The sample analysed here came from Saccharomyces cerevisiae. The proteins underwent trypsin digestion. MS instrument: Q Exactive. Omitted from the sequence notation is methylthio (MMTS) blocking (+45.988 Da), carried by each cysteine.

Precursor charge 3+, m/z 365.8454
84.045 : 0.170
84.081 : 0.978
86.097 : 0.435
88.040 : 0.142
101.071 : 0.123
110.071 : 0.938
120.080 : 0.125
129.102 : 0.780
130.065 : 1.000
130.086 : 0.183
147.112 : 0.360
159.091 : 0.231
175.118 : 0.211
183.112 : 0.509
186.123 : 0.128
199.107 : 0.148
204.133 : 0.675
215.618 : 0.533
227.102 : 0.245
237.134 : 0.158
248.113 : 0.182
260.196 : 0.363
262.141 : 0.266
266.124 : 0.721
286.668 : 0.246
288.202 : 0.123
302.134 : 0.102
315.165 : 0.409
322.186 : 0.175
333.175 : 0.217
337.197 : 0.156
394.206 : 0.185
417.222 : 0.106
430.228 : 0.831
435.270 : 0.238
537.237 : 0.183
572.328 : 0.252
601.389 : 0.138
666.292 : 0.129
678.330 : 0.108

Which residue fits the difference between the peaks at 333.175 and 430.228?
They sit 97.053 apart, and that matches proline (P) (residue mass 97.053).

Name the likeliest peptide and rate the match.
GAHVWDPEGK
Est. probability: 99%

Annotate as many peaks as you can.
84.045 is immonium E-18; 84.081 is immonium K-17; 88.040 is immonium D; 101.071 is a2; 110.071 is immonium H; 129.102 is y1-18; 130.086 is y1-17; 147.112 is y1; 159.091 is immonium W; 186.123 is y2-18; 199.107 is int. PE-28; 204.133 is y2; 215.618 is y4^2+; 227.102 is int. PE; 237.134 is int. HV; 248.113 is b3-18; 266.124 is b3; 315.165 is y3-18; 333.175 is y3; 430.228 is y4; 666.292 is b6

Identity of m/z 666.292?
The ion at m/z 666.292 is b6, corresponding to the first 6 residues (GAHVWD), charge 1+.